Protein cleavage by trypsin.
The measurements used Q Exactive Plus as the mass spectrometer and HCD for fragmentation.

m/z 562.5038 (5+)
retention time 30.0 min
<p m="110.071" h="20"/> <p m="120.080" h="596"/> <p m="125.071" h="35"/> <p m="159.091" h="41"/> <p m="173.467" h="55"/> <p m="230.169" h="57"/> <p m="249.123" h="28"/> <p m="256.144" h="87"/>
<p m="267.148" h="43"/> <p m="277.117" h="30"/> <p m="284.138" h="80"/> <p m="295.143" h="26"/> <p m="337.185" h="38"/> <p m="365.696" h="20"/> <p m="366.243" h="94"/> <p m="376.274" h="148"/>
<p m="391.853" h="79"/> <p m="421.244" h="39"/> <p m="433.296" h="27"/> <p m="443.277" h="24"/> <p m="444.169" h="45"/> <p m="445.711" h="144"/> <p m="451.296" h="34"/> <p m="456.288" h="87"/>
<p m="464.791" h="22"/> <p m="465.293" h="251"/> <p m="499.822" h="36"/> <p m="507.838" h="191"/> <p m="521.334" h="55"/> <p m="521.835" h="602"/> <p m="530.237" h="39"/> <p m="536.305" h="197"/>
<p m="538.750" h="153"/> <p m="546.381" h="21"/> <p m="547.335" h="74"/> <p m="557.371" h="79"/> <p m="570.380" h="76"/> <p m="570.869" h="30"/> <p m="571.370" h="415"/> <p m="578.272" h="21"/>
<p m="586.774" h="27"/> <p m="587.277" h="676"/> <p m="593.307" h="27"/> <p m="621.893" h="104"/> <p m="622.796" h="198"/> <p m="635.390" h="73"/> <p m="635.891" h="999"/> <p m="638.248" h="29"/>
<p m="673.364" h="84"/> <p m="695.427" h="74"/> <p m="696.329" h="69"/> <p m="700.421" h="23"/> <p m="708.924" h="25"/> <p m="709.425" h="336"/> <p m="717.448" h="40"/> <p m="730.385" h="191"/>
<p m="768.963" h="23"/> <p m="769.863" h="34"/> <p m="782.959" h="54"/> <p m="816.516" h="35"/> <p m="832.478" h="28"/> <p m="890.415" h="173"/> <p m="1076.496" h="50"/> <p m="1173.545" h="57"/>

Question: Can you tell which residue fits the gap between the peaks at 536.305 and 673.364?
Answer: With a residue mass of 137.059, histidine (H) matches the gap of 137.059.

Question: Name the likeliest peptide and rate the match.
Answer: (+229.16)-SGK(+229.16)PTLVEFFAPWC(+57.02)GHC(+57.02)K(+229.16)
Probability: 99%

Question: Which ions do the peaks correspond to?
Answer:
- y1, 376.274
- y2, 536.305
- y3, 673.364
- y3 2+, 337.185
- y4, 730.385
- y4 2+, 365.696
- y5, 890.415
- y5 2+, 445.711
- y6, 1076.496
- y6 2+, 538.750
- y7, 1173.545
- y7 2+, 587.277
- y7 3+, 391.853
- y8 2+, 622.796
- y9 2+, 696.329
- y10 2+, 769.863
- b3 2+, 366.243
- b5 2+, 465.293
- b6 2+, 521.835
- b7 2+, 571.370
- b8 2+, 635.891
- b9 2+, 709.425
- b10 2+, 782.959
- y6-NH3 2+, 530.237
- b5-H2O 2+, 456.288
- b9-H2O 2+, 700.421
- int. EF-CO, 249.123
- int. PW-CO, 256.144
- int. FF-CO, 267.148
- int. EF, 277.117
- int. PW, 284.138
- int. FF, 295.143
- int. PWC(+57.02), 444.169
- int. PWC(+57.02)GH, 638.248
- imm(H), 110.071
- imm(F), 120.080
- imm(W), 159.091
- tag ion, 230.169

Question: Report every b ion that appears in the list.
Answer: b3, b5, b6, b7, b8, b9 and b10.